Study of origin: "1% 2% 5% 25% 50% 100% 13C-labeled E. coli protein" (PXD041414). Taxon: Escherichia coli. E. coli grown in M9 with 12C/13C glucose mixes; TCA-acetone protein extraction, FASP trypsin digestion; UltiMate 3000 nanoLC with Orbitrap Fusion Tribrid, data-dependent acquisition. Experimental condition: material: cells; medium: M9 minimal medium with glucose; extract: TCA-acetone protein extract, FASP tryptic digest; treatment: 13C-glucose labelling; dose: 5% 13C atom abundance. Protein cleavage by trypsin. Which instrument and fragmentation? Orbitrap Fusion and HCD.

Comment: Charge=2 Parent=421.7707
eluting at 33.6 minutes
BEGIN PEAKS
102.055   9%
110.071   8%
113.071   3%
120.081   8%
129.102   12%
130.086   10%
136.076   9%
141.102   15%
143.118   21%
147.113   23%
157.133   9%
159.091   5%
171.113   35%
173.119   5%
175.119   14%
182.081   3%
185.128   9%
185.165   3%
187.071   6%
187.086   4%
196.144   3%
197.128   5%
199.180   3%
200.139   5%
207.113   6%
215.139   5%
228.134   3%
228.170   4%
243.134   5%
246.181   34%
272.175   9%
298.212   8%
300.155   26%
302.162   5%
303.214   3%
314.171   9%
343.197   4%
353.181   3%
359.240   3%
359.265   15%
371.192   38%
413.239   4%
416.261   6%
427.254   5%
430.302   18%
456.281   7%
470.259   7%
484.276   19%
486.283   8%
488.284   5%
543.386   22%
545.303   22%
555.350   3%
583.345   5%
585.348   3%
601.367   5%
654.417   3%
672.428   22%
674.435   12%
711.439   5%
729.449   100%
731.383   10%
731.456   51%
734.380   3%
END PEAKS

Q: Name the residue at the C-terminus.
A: Lysine, written K.

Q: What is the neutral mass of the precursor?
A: Subtract 1.00728 from the m/z and multiply the result by 2: 841.527 Da.

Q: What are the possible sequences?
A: LGELAIVK
Probability correct: 0.99

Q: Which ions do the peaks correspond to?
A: 102.06 [imm. E], 129.10 [y1-H2O], 130.09 [y1-NH3], 143.12 [a2], 147.11 [y1], 157.13 [LA-CO internal], 171.11 [b2], 185.13 [LA internal], 187.07 [GE internal], 215.14 [EL-CO internal], 228.17 [y2-H2O], 243.13 [EL internal], 246.18 [y2], 298.21 [LAI internal], 300.16 [b3], 314.17 [ELA internal], 359.27 [y3], 371.19 [GELA internal], 413.24 [b4], 427.25 [ELAI internal], 430.30 [y4], 456.28 [a5], 484.28 [b5], 543.39 [y5], 654.42 [y6-H2O], 672.43 [y6], 711.44 [y7-H2O], 729.45 [y7]

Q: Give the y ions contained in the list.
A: y1, y2, y3, y4, y5, y6 and y7.

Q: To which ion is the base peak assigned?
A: It is y7 at m/z 729.449: the last 7 residues (GELAIVK), charge 1+.

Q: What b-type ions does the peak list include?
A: b2, b3, b4 and b5.